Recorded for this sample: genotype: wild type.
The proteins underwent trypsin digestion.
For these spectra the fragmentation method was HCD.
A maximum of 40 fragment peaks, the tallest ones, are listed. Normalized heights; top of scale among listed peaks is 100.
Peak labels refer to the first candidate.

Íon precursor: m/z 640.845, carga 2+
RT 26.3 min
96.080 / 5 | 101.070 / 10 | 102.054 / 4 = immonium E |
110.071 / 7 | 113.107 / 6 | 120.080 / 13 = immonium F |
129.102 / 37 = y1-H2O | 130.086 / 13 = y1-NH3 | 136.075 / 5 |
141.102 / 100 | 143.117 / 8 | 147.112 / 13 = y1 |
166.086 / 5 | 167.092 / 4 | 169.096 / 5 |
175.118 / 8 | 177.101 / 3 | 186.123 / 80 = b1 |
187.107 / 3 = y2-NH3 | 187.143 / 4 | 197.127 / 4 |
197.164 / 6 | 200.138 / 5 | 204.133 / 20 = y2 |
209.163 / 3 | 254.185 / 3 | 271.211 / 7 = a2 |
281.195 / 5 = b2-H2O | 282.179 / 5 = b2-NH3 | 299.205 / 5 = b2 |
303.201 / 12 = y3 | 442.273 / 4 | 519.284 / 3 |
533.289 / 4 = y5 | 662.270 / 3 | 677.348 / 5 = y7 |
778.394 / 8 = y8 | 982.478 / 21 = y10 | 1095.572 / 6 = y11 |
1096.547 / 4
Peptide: [Carbamidomethyl]-KIGFTGSTEVGK - 90%
PTMs: carbamidomethylation on the N-terminus; Elemental formula: C56H93N15O19; Monoisotopic mass: 1279.6772 Da; Bonds covered: 8 of 11; Order not fixed by the main ion series: G3-F4, G6-S7, T8-E9